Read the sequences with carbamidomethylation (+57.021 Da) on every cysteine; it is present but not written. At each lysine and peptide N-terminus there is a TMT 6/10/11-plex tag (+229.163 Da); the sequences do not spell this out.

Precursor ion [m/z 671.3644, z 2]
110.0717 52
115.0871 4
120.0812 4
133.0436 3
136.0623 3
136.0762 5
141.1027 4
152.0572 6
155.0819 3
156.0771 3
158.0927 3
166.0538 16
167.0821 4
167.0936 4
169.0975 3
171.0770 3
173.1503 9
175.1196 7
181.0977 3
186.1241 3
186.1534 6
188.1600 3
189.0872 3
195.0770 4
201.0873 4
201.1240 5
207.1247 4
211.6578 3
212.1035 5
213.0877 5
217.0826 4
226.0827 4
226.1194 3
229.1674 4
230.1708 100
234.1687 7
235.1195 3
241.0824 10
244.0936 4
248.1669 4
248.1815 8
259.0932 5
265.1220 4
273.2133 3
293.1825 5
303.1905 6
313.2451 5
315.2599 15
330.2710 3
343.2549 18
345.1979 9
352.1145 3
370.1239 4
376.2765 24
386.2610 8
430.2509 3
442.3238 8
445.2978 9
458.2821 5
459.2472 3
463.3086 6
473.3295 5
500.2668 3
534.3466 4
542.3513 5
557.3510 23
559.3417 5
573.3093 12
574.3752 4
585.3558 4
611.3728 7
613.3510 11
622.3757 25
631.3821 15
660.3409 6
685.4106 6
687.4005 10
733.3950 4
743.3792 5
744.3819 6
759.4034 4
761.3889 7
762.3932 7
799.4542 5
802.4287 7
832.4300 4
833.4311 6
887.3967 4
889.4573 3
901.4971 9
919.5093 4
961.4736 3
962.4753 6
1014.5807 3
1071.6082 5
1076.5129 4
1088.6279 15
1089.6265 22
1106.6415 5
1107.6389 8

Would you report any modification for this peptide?
Yes. Modification entry: phosphorylation on S6.

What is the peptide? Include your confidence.
* IVDQNS[Phospho]K	0.99

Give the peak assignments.
230.1708: cleaved tag
622.3757: prec-H3PO4^2
376.2765: y1
557.3510: b3
343.2549: b1
315.2599: a1
687.4005: y4-H3PO4
901.4971: y6-H3PO4
445.2978: y2-H3PO4
442.3238: b2
802.4287: y5-H3PO4
685.4106: b4
559.3417: y3-H3PO4
799.4542: b5